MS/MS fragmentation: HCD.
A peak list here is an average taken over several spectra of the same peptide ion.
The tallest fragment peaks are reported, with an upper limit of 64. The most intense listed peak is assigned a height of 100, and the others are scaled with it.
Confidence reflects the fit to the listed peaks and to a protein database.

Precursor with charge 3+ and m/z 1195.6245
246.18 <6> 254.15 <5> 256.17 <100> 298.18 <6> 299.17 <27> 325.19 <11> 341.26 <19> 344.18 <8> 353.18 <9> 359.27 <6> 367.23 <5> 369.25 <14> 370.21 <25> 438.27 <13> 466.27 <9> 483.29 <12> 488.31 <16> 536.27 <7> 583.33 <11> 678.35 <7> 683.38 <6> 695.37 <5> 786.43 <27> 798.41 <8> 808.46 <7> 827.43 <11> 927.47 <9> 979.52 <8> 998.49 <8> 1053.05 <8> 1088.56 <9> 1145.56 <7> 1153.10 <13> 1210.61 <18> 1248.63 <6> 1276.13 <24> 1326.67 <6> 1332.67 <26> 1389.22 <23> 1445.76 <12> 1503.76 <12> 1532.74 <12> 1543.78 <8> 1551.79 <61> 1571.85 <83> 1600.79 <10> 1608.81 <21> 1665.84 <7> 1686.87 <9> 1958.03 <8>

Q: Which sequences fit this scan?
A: ALAINPDILLMDEAFSALDPLIRTEMQDELVK
Conf.: confident
Alternative assignments: none in contention

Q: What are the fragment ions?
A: y2+ at 246.18, b3+ at 256.17, int(AIN) at 299.17, int(INP) at 325.19, y3-H2O+ at 341.26, y3+ at 359.27, b4+ at 369.25, b5-NH3+ at 466.27, b5+ at 483.29, y4+ at 488.31, b7-NH3+ at 678.35, int(PDILLM) at 683.38, b7+ at 695.37, y13++ at 786.43, b8+ at 808.46, y17++ at 979.52, y18++ at 1053.05, y19++ at 1088.56, y20++ at 1153.10, y21++ at 1210.61, y10+ at 1248.63, y22++ at 1276.13, y23++ at 1332.67, y24++ at 1389.22, y25++ at 1445.76, y27++ at 1551.79, y13+ at 1571.85, y28++ at 1608.81, y14+ at 1686.87, y17+ at 1958.03

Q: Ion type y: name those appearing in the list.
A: y2, y3, y4, y10, y13, y14, y17, y18, y19, y20, y21, y22, y23, y24, y25, y27 and y28.